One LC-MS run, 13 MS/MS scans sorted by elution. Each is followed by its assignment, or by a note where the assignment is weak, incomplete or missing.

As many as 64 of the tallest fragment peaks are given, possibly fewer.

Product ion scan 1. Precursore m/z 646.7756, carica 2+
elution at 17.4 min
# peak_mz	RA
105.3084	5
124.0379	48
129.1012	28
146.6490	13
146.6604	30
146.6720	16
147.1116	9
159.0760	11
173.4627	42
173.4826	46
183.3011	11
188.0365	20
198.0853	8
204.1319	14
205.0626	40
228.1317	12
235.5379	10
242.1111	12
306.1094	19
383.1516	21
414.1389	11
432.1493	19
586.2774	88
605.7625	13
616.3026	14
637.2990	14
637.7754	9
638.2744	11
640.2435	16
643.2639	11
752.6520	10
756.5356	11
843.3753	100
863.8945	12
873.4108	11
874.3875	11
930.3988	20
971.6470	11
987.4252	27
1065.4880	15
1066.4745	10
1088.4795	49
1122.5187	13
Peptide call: GM[Oxidation]TGSP[Oxidation]GSP[Oxidation]GPDGK
Confidence: medium
Annotation: {"y1-H2O": 129.1012, "y1": 147.1116, "int(TG)": 159.0760, "y2": 204.1319, "b2": 205.0626, "b3-CH4SO": 242.1111, "b3": 306.1094, "int(P[Oxidation]GPD)": 383.1516, "b5-H2O": 432.1493, "y6": 586.2774, "b8-CH4SO": 643.2639, "y9": 843.3753, "y10": 930.3988, "y11": 987.4252, "y12": 1088.4795}

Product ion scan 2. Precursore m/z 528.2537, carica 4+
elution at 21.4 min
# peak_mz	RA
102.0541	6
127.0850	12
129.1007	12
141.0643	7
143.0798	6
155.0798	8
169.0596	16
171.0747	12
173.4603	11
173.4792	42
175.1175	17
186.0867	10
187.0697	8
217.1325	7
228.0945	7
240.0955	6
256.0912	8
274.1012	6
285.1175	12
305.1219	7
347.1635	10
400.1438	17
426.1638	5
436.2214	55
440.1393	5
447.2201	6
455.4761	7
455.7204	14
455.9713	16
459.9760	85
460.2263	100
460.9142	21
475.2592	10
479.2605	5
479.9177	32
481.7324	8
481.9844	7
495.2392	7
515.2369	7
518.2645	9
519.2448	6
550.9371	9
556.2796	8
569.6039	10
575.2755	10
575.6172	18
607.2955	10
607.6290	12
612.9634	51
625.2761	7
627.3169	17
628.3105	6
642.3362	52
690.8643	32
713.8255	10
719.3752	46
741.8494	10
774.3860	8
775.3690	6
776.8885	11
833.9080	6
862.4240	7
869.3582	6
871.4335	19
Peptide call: EGSP[Oxidation]GNDGPP[Oxidation]GRP[Oxidation]GAAGLKGDR
Confidence: medium
Annotation: {"a1": 102.0541, "b2-H2O": 169.0596, "y1": 175.1175, "b2": 187.0697, "b3-H2O": 256.0912, "b3": 274.1012, "int(P[Oxidation]GN)": 285.1175, "y3": 347.1635, "int(P[Oxidation]GND)": 400.1438, "b5-H2O": 426.1638, "y19^4": 459.9760, "y19^4+i": 460.2263, "y14^3": 460.9142, "y4": 475.2592, "y10^2": 479.2605, "y15^3": 479.9177, "y20^4": 481.7324, "y20^4+i": 481.9844, "y16^3": 518.2645, "y17^3": 556.2796, "y18^3": 575.2755, "y19^3": 612.9634, "y13^2": 642.3362, "y14^2": 690.8643, "y15^2": 719.3752, "y16^2": 776.8885, "y17^2": 833.9080, "y18^2": 862.4240}

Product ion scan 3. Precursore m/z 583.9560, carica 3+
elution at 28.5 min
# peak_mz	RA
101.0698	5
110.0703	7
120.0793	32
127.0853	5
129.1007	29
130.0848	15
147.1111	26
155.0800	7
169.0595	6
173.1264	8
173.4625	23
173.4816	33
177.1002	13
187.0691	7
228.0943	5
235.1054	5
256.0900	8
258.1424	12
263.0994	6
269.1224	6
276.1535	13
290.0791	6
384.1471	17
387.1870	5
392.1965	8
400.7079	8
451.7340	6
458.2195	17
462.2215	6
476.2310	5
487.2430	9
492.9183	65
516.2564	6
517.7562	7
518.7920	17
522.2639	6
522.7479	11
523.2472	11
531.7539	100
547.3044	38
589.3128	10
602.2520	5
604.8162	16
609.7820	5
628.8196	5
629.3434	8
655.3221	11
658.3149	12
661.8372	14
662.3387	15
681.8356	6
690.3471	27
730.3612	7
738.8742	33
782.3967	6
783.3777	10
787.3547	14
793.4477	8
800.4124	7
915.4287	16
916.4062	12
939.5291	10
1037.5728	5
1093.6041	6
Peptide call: EGSPGNDGPPGRP[Oxidation]GAAGLK
Confidence: low
Also possible: EGSPGNDGPP[Oxidation]GRPGAAGLK, very low
Annotation for the first candidate: {"y1-H2O": 129.1007, "y1-NH3": 130.0848, "y1": 147.1111, "b2-H2O": 169.0595, "b2": 187.0691, "b3-H2O": 256.0900, "int(PGN)": 269.1224, "int(PGND)": 384.1471, "y16^3": 492.9183, "y11^2": 518.7920, "y12^2": 547.3044, "y13^2": 604.8162, "y14^2": 661.8372, "y14^2+i": 662.3387, "y15-NH3^2": 681.8356, "y15^2": 690.3471, "y16-NH3^2": 730.3612, "y16^2": 738.8742, "y17^2": 782.3967, "y10": 939.5291, "y12": 1093.6041}

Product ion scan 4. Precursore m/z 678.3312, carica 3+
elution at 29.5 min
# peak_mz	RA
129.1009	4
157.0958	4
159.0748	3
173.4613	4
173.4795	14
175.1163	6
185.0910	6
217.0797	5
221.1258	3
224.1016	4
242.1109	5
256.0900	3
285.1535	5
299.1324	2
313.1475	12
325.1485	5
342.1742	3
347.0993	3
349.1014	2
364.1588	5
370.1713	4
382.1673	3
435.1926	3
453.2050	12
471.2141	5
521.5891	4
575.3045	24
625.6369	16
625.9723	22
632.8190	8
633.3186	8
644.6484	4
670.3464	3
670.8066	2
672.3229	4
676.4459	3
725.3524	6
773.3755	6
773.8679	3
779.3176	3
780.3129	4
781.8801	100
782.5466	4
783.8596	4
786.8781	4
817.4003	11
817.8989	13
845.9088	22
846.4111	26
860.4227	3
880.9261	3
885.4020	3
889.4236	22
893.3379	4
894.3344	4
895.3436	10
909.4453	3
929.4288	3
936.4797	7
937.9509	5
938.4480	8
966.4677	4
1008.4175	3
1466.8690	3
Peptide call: TGPSGAP[Oxidation]GQDGRP[Oxidation]GPP[Oxidation]GPVGAR
Confidence: low
Annotation: {"int(VG-CO)": 129.1009, "int(VG)": 157.0958, "b2": 159.0748, "y1": 175.1163, "int(PS)": 185.0910, "int(GPS-H2O)": 224.1016, "int(GPS)": 242.1109, "int(P[Oxidation]GQ)": 299.1324, "int(PSGA)": 313.1475, "b4-H2O": 325.1485, "int(AP[Oxidation]GQ)": 370.1713, "b5-H2O": 382.1673, "b6-H2O": 453.2050, "b6": 471.2141, "y12^2": 575.3045, "y20^3": 625.6369, "y20^3+i": 625.9723, "y13^2": 632.8190, "y13^2+i": 633.3186, "prec-H2O^3": 672.3229, "y15^2": 725.3524, "y16^2": 781.8801, "y17^2": 817.4003, "y17^2+i": 817.8989, "y18^2": 845.9088, "y18^2+i": 846.4111, "b20-H2O^2": 885.4020, "y19^2": 889.4236, "y20-NH3^2": 929.4288, "y10": 936.4797, "y20^2": 937.9509, "y20^2+i": 938.4480, "y21^2": 966.4677}

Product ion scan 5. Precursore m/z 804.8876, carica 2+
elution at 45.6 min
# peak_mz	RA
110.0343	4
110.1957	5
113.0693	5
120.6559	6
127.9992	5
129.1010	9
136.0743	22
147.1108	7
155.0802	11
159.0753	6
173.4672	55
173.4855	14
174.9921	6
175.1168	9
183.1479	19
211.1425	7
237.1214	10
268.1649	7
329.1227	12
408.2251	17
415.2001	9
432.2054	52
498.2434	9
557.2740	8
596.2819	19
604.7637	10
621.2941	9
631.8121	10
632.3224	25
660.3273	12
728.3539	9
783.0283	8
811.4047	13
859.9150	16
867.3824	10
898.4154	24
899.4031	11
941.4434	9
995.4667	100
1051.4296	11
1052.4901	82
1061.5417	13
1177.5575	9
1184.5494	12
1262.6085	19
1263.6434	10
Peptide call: GMTGPIGPP[Oxidation]GPAGAP[Oxidation]GDK
Confidence: low
Annotation: {"y1-H2O": 129.1010, "y1": 147.1108, "int(GP)": 155.0802, "int(TG)": 159.0753, "int(PI-CO)": 183.1479, "int(PI)": 211.1425, "int(GPI)": 268.1649, "b4-H2O": 329.1227, "y4": 432.2054, "y11^2": 498.2434, "b6": 557.2740, "b7-H2O": 596.2819, "y14^2": 631.8121, "y15^2": 660.3273, "y8": 728.3539, "y10": 898.4154, "y11": 995.4667, "y12": 1052.4901, "b14": 1177.5575, "y14": 1262.6085}

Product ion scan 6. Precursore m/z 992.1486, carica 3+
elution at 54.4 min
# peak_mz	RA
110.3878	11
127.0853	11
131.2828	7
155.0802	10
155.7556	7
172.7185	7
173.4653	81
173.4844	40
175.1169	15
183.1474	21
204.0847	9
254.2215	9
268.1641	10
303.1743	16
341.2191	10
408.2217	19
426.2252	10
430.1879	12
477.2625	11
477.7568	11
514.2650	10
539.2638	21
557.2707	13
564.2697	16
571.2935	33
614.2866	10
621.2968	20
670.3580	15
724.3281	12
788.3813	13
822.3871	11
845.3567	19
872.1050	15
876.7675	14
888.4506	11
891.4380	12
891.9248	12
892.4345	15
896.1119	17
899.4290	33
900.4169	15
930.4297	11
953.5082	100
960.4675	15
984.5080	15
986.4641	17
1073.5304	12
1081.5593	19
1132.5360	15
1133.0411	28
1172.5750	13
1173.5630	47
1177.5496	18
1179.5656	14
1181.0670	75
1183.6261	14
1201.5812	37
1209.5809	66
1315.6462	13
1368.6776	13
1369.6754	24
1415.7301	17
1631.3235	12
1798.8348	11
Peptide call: GMTGPIGPP[Oxidation]GP[Oxidation]AGAP[Oxidation]GDKGETGAP[Oxidation]GLVGPNGAR
Confidence: very low
Annotation: {"y1": 175.1169, "int(GPI)": 268.1641, "y3": 303.1743, "int(DKGE)": 430.1879, "y10^2": 477.2625, "y5": 514.2650, "b6-H2O": 539.2638, "b6": 557.2707, "y6": 571.2935, "b7": 614.2866, "y7": 670.3580, "y19^2": 891.4380, "y10": 953.5082, "prec-NH3^3": 986.4641, "y12": 1081.5593, "y25^2": 1132.5360, "y25^2+i": 1133.0411, "y26-NH3^2": 1172.5750, "y26^2": 1181.0670, "y27^2": 1209.5809, "y15": 1368.6776}

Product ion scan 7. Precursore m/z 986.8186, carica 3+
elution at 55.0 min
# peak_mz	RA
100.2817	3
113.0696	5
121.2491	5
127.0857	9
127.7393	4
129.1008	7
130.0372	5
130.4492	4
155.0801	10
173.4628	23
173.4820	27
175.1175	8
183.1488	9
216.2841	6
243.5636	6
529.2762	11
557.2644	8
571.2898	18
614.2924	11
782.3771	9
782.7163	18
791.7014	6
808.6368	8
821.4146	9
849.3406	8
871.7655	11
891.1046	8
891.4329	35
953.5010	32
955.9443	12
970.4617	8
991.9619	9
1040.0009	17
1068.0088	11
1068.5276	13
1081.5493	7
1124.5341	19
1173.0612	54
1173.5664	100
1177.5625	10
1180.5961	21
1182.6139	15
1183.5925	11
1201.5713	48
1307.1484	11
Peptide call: GMTGPIGPP[Oxidation]GPAGAP[Oxidation]GDKGETGAP[Oxidation]GLVGPNGAR
Confidence: low
Annotation: {"y1": 175.1175, "a6": 529.2762, "b6": 557.2644, "y6": 571.2898, "b7": 614.2924, "y19^2": 891.4329, "y10": 953.5010, "y24^2": 1068.0088, "y12": 1081.5493, "y25^2": 1124.5341, "y26^2": 1173.0612, "y26^2+i": 1173.5664, "b14": 1177.5625, "y13": 1182.6139, "y27^2": 1201.5713}

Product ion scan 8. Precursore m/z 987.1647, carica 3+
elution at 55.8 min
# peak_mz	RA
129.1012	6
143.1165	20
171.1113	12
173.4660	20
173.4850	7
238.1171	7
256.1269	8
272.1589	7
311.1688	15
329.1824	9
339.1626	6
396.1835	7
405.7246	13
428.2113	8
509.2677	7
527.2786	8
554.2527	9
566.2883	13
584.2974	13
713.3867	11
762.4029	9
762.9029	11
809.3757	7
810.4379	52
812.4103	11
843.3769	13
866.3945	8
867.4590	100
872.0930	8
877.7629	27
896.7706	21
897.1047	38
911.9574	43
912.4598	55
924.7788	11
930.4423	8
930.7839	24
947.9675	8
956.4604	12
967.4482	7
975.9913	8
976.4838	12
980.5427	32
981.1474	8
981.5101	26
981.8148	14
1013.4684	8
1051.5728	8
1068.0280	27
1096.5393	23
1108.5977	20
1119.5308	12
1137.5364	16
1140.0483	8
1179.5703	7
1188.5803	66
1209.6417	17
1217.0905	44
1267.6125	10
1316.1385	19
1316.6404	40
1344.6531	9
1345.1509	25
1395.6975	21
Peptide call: GLTGPTGPSGPSGAP[Oxidation]GEKGETGAIGPP[Oxidation]GLTGPR
Confidence: medium
Annotation: {"a2": 143.1165, "b2": 171.1113, "int(TGP-H2O)": 238.1171, "int(TGP)": 256.1269, "b3": 272.1589, "b4-H2O": 311.1688, "b4": 329.1824, "int(PSGP)": 339.1626, "y8^2": 405.7246, "int(P[Oxidation]GEK)": 428.2113, "b6-H2O": 509.2677, "b6": 527.2786, "b7-H2O": 566.2883, "b7": 584.2974, "y7": 713.3867, "y16^2": 762.4029, "y16^2+i": 762.9029, "y8": 810.4379, "y9": 867.4590, "y30^3": 896.7706, "y30^3+i": 897.1047, "y19^2": 911.9574, "y19^2+i": 912.4598, "y21^2": 975.9913, "y10": 980.5427, "prec-H2O^3": 981.1474, "y11": 1051.5728, "y23^2": 1068.0280, "y24^2": 1096.5393, "y12": 1108.5977, "b14-H2O": 1119.5308, "b14": 1137.5364, "y25^2": 1140.0483, "y26-H2O^2": 1179.5703, "y26^2": 1188.5803, "y13": 1209.6417, "y27^2": 1217.0905, "y28^2": 1267.6125, "b30^2": 1316.1385, "b30^2+i": 1316.6404, "b31^2": 1344.6531, "b31^2+i": 1345.1509, "y15": 1395.6975}

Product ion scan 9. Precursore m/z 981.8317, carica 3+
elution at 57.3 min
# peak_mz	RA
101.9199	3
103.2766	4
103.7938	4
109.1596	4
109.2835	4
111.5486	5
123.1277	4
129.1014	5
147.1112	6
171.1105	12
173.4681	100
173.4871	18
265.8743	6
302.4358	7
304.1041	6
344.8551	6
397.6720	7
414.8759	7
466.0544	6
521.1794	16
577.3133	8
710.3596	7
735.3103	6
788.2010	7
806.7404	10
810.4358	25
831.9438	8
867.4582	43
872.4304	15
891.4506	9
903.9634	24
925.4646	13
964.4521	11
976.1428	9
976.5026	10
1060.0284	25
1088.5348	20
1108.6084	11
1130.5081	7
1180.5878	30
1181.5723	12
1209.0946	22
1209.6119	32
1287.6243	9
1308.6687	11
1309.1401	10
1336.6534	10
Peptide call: GLTGPTGPSGPSGAPGEKGETGAIGPP[Oxidation]GLTGPR
Confidence: very low
Annotation: {"b2": 171.1105, "y8": 810.4358, "y9": 867.4582, "y19^2": 903.9634, "prec-NH3^3": 976.1428, "y23^2": 1060.0284, "y24^2": 1088.5348, "y12": 1108.6084, "y26^2": 1180.5878, "y27^2": 1209.0946, "b31^2": 1336.6534}

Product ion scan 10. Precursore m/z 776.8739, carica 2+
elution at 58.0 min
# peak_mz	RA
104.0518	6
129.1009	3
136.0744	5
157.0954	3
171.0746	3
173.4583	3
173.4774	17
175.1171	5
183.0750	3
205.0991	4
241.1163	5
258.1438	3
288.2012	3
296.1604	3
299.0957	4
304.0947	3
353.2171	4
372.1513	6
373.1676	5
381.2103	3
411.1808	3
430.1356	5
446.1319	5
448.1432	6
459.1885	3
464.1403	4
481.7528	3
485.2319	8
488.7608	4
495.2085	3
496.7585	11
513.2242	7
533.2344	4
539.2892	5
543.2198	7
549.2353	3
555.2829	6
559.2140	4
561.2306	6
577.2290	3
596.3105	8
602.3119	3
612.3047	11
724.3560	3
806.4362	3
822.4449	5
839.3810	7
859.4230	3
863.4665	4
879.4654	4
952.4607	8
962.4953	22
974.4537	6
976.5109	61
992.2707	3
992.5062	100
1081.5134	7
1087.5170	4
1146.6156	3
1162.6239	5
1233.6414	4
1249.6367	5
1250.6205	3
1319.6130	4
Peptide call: DGMSGLP[Oxidation]GPIGPP[Oxidation]GP[Oxidation]R
Confidence: very low
Also possible: DGMSGLP[Oxidation]GPIGP[Oxidation]P[Oxidation]GPR, very low; DGMSGLP[Oxidation]GP[Oxidation]IGPP[Oxidation]GPR, very low
Annotation for the first candidate: {"immonium M": 104.0518, "y1": 175.1171, "int(SGL)": 258.1438, "b3": 304.0947, "int(LP[Oxidation]GP)": 381.2103, "b5-H2O": 430.1356, "b5": 448.1432, "y10^2": 496.7585, "a6": 533.2344, "b6-H2O": 543.2198, "y5": 555.2829, "b6": 561.2306, "y6": 612.3047, "y8": 822.4449, "y9": 879.4654, "y10": 992.5062, "y12": 1162.6239, "y13": 1249.6367}

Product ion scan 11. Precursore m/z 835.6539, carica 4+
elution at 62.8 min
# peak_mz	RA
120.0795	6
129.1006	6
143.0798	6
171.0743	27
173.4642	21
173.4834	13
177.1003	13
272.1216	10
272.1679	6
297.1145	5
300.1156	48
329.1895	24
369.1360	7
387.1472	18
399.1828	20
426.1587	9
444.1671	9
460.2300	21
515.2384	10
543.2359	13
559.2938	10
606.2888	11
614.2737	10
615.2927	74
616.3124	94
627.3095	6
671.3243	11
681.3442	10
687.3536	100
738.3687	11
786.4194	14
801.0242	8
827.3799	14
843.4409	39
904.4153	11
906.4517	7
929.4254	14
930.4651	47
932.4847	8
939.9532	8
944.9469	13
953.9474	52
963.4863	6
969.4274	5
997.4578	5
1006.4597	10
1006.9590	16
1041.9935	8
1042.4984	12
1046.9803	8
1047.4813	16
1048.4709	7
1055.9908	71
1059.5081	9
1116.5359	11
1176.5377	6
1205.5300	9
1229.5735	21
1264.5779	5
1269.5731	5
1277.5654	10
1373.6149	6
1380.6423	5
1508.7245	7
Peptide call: GFP[Oxidation]GLDGAKGDTGP[Oxidation]AGP[Oxidation]KGEPGVP[Oxidation]GESGVAGVMGPR
Confidence: very low
Also possible: GFP[Oxidation]GLDGAKGDTGP[Oxidation]AGPKGEP[Oxidation]GVP[Oxidation]GESGVAGVMGPR, very low
Annotation for the first candidate: {"immonium F": 120.0795, "int(P[Oxidation]G-CO)": 143.0798, "int(P[Oxidation]G)": 171.0743, "a2": 177.1003, "int(TGP[Oxidation])": 272.1216, "y2": 272.1679, "int(P[Oxidation]GE)": 300.1156, "y3": 329.1895, "int(DTGP[Oxidation])": 387.1472, "int(P[Oxidation]GLD)": 399.1828, "int(P[Oxidation]GESG)": 444.1671, "y4": 460.2300, "int(P[Oxidation]GESGV)": 543.2359, "y5": 559.2938, "y13-H2O^2": 606.2888, "y13^2": 615.2927, "y6": 616.3124, "y7": 687.3536, "y8": 786.4194, "b18-H2O^2": 827.3799, "y9": 843.4409, "b20^2": 929.4254, "y10": 930.4651, "b21-NH3^2": 969.4274, "b22-H2O^2": 997.4578, "b22^2": 1006.4597, "b22^2+i": 1006.9590, "y11-NH3": 1042.4984, "b23-H2O^2": 1046.9803, "b23-NH3^2": 1047.4813, "b23^2": 1055.9908, "y11": 1059.5081, "y12": 1116.5359, "b26^2": 1205.5300, "y13": 1229.5735, "b28^2": 1277.5654, "b15": 1373.6149}

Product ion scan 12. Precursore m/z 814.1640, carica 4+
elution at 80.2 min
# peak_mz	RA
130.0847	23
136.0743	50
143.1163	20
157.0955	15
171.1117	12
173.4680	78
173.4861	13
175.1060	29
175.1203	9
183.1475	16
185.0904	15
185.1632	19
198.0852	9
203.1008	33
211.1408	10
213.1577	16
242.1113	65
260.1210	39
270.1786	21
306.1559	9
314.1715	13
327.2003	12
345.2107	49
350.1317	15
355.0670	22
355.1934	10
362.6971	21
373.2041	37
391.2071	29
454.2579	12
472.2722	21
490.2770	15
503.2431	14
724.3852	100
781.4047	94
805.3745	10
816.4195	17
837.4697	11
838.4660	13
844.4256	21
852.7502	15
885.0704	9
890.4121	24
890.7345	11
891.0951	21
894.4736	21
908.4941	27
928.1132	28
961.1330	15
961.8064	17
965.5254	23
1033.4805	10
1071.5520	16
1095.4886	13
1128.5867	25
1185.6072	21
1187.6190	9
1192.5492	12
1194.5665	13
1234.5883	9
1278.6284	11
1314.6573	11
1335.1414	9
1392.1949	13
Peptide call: unidentified

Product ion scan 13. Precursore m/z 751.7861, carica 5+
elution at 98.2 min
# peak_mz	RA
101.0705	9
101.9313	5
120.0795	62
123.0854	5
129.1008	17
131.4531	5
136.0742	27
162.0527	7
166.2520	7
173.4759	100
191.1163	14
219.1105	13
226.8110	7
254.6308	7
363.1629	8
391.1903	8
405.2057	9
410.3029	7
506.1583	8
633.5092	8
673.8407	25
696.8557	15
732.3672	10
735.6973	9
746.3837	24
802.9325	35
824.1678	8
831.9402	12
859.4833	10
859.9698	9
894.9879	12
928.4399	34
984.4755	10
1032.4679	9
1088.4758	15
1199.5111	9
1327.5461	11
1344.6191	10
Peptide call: FKDLGEENFKALVLIAFAQYLQQC[Carbamidomethyl]PFEDH[Carbamidomethyl]VK
Confidence: very low
Also possible: FKDLGEENFKALVLIAFAQYLQQC[Carbamidomethyl]PFE[Carbamidomethyl]DHVK, very low
Annotation for the first candidate: {"immonium Q": 101.0705, "immonium F": 120.0795, "y1-H2O": 129.1008, "immonium Y": 136.0742, "int(AF-CO)": 191.1163, "int(AF)": 219.1105, "int(AQY)": 363.1629, "b3": 391.1903, "b12^2": 696.8557, "b13^2": 746.3837, "b14^2": 802.9325, "b15^2": 859.4833, "b16^2": 894.9879, "y7": 928.4399, "y8": 1088.4758, "y9-NH3": 1199.5111, "y10-NH3": 1327.5461, "y10": 1344.6191}

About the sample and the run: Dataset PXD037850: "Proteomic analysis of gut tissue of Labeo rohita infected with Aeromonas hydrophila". The sample was obtained from Labeo rohita. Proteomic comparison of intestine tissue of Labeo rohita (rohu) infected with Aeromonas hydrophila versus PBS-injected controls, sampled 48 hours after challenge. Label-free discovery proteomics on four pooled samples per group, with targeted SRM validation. The sample: material: intestine tissue; treatment: vehicle (PBS injection); time: 48 hours post infection. Enzyme: trypsin. Mass spectrometer: Orbitrap Fusion. Fragmentation method: HCD.